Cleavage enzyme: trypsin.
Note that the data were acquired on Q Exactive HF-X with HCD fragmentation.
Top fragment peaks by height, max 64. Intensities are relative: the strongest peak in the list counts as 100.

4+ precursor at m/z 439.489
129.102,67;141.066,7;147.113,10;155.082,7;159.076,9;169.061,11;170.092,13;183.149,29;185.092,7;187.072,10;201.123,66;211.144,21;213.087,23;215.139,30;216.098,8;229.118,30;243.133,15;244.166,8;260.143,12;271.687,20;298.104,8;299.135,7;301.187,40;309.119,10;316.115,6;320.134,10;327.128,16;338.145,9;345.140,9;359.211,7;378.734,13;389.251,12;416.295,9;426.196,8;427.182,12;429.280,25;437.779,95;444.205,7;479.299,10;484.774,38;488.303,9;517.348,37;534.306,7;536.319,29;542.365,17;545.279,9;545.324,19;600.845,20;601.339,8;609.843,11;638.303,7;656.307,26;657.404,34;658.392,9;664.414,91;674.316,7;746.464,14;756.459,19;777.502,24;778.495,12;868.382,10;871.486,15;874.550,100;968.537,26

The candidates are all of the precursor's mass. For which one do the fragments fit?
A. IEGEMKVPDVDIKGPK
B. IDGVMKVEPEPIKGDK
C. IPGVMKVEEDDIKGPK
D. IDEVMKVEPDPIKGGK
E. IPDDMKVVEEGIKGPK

Option A: IEGEMKVPDVDIKGPK. The b and y ion matches total 13 for A, 3 for B, 8 for C, 3 for D and 7 for E.

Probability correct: 99%
Matched peaks: y1 (147.113); y2 (244.166); y3 (301.187); y4 (429.280); y5 (542.365); y5²⁺ (271.687); y7 (756.459); y7²⁺ (378.734); y8 (871.486); y9 (968.537); y9²⁺ (484.774); y10²⁺ (534.306); b2 (243.133); y1-H2O (129.102); a2 (215.139); int EGE-H2O (298.104); int EGE (316.115); int MKV (359.211); int PDVD (427.182)
Likely interfering peptide: VEGGTPLFTLRK/3 at m/z 439.92, with b2 (229.118); y3 (416.295); b5 (444.205); y4 (517.348); y5 (664.414); y6 (777.502); y7 (874.550)